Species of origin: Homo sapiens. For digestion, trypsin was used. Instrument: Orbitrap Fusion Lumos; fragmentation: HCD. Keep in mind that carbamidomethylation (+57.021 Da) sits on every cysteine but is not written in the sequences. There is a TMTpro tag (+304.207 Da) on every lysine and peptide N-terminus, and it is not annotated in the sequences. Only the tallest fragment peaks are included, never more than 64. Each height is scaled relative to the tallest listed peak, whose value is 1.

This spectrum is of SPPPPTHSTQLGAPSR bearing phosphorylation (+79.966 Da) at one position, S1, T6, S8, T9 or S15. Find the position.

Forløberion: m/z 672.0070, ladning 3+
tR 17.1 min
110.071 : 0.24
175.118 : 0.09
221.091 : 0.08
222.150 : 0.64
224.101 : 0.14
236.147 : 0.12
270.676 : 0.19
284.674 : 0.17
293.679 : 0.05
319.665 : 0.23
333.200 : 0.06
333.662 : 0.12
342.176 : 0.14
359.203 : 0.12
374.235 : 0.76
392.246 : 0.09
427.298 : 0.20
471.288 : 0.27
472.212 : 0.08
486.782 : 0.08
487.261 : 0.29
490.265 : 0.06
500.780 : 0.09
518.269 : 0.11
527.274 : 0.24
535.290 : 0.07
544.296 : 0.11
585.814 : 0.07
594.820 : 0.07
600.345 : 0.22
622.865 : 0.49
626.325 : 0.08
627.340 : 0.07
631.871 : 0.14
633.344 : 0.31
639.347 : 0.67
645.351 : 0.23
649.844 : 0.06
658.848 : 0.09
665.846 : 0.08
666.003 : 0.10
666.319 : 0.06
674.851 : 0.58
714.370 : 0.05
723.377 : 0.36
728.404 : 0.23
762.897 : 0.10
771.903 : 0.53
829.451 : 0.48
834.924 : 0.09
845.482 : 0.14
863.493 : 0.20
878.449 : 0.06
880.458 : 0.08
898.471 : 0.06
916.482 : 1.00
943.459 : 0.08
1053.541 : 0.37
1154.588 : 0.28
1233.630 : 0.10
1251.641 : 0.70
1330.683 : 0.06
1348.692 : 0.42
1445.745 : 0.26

The location is S1: S(+79.97)PPPPTHSTQLGAPSR. Take y13++ at 674.851, y15++ at 771.903 and y12 at 1251.641: this evidence fits S1 and not T6. y13++ at 674.851, y9 at 916.482 and y12 at 1251.641 can be matched with the modification on S1, but not with it on S8. Supporting ion data: y13++ at 674.851, y9 at 916.482 and y12 at 1251.641. Fit: S1, not T9.

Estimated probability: 99%
Annotation: 175.118 = y1 | 359.203 = y3 | 487.261 = y5 | 600.345 = y6 | 728.404 = y7 | 829.451 = y8 | 916.482 = y9 | 1053.541 = y10 | 527.274 = y10++ | 1154.588 = y11 | 1251.641 = y12 | 626.325 = y12++ | 1348.692 = y13 | 674.851 = y13++ | 1445.745 = y14 | 723.377 = y14++ | 771.903 = y15++ | 472.212 = b1 | 666.319 = b3 | 342.176 = y3-NH3 | 898.471 = y9-H2O | 518.269 = y10-H2O++ | 1233.630 = y12-H2O | 1330.683 = y13-H2O | 665.846 = y13-H2O++ | 714.370 = y14-H2O++ | 762.897 = y15-H2O++ | 471.288 = b2-H3PO4 | 863.493 = b6-H3PO4 | 943.459 = b6-H2O | 500.780 = b7-H3PO4++ | 544.296 = b8-H3PO4++ | 594.820 = b9-H3PO4++ | 658.848 = b10-H3PO4++ | 639.347 = p-H3PO4+++ | 666.003 = p-H2O+++ | 490.265 = internal-PPPPT | 110.071 = H immonium